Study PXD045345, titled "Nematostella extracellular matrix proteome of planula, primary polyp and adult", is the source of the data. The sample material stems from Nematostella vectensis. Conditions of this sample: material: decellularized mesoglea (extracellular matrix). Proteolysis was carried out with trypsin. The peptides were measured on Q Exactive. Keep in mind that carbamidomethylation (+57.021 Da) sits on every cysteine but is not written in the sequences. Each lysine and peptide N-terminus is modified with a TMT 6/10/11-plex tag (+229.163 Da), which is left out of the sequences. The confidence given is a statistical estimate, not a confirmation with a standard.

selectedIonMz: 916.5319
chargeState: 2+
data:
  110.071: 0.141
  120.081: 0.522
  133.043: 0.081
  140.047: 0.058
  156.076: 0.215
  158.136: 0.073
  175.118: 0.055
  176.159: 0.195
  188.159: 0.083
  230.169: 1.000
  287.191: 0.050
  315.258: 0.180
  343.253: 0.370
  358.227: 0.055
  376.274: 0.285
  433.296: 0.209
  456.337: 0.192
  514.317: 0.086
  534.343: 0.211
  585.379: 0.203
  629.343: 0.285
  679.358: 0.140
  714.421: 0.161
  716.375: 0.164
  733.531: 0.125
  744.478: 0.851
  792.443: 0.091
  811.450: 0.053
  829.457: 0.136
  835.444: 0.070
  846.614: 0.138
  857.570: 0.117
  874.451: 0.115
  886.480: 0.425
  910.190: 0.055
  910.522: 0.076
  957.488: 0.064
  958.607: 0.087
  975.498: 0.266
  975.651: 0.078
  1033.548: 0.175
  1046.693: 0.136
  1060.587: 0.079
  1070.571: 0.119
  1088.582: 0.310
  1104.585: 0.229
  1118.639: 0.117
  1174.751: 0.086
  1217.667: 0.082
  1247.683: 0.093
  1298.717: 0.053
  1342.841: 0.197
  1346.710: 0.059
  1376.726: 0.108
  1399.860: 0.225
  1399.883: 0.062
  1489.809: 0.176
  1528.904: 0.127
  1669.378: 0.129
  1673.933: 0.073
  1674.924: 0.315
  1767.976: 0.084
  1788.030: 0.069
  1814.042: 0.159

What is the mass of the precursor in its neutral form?
Neutral mass = 2 × (m/z − 1.00728) = 1831.049 Da.

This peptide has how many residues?
12 residues long.

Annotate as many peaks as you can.
imm(C(cam)) = 133.043 | cleaved tag = 230.169 | a1 = 315.258 | b1 = 343.253 | y1 = 376.274 | y2 = 433.296 | b2 = 456.337 | y3 = 534.343 | b3 = 585.379 | b4 = 714.421 | y5 = 744.478 | y6 = 857.570 | b5 = 874.451 | b6-H2O = 957.488 | y7 = 958.607 | b6 = 975.498 | a7 = 1060.587 | b7-H2O = 1070.571 | b7 = 1088.582 | y8 = 1118.639 | y9 = 1247.683 | b9 = 1298.717 | y10 = 1376.726 | y11 = 1489.809

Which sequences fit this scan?
ILEECTLPLTGK
Match probability: 0.99

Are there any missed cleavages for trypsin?
Missed sites: 0.

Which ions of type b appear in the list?
b1, b2, b3, b4, b5, b6, b7 and b9.

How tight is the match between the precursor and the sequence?
A theoretical m/z of 916.5338 puts the error at -2.1 ppm.

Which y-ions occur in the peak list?
y1, y2, y3, y5, y6, y7, y8, y9, y10 and y11.